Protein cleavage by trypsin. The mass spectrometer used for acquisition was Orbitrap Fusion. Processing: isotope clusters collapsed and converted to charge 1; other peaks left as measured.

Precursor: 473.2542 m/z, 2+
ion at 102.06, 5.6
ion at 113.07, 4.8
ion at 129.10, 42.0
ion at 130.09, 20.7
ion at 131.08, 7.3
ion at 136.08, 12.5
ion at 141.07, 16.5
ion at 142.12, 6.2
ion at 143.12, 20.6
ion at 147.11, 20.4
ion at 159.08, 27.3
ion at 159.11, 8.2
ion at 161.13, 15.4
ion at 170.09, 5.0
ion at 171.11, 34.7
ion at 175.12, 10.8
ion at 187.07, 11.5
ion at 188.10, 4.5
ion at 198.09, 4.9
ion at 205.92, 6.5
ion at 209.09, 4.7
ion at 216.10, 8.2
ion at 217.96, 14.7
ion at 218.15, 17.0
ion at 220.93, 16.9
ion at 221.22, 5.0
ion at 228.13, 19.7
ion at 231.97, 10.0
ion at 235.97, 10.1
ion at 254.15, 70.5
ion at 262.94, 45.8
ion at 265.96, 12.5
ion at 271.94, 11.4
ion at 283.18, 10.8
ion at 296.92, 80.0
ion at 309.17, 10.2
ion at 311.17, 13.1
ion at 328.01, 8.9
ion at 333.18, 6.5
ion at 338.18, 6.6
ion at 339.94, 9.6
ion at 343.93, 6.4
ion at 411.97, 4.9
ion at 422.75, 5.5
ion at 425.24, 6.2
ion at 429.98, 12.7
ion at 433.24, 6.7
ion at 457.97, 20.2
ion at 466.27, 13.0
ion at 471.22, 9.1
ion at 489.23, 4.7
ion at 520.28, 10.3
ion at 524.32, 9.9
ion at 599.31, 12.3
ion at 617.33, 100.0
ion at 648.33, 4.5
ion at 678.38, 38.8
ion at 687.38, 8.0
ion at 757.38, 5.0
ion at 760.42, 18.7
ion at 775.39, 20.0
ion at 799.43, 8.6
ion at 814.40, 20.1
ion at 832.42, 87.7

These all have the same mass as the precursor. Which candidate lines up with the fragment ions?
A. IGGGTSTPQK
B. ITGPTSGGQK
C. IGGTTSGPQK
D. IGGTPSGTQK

The peptide is IGGTPSGTQK (D). Matched b and y ion counts: 5 for A, 2 for B, 7 for C and 9 for D.

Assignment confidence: 99%
Fragment matches:
y1-18: 129.10
y1-17: 130.09
a2: 143.12
y1: 147.11
b2: 171.11
int GGT-18: 198.09
int GGT: 216.10
b3: 228.13
y6^2+: 309.17
b4-18: 311.17
y4: 433.24
int PSGTQ: 471.22
y5: 520.28
y6-18: 599.31
y6: 617.33
y8-18: 757.38
y8: 775.39
y9-18: 814.40
y9: 832.42